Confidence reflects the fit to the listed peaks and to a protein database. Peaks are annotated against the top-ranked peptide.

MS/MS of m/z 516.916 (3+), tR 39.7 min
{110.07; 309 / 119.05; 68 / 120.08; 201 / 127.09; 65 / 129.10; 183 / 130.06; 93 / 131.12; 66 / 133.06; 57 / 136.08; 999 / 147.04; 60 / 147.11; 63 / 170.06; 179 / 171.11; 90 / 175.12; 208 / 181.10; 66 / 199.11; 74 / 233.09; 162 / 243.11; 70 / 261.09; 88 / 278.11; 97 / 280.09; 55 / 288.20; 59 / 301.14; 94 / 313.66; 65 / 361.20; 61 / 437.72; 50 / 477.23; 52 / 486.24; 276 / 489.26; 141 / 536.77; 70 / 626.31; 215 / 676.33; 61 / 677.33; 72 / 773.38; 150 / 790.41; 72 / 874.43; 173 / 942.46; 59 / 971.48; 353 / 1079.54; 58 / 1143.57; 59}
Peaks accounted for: 110.07 immonium H | 120.08 immonium F | 136.08 immonium Y | 171.11 int TP-CO | 175.12 y1+ | 181.10 int TP-H2O | 199.11 int TP | 243.11 int NQ | 261.09 b2-NH3+ | 278.11 b2+ | 313.66 y4++ | 361.20 y2+ | 437.72 y6++ | 486.24 y7++ | 489.26 y3+ | 536.77 y8++ | 626.31 y4+ | 773.38 y5+ | 874.43 y6+ | 971.48 y7+ | 1143.57 y9+
Ranking: {"YNQATPTFHQWR": 0.99}
Modifications: none
Molecular formula: C71H97N21O19
Explained intensity: 71%
Bonds covered: 10 of 11
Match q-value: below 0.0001
Neutral mass: 1547.726 Da

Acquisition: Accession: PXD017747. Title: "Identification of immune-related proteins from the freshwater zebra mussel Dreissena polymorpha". The sample was obtained from Dreissena polymorpha. The proteins underwent trypsin digestion. The instrument was Q Exactive HF.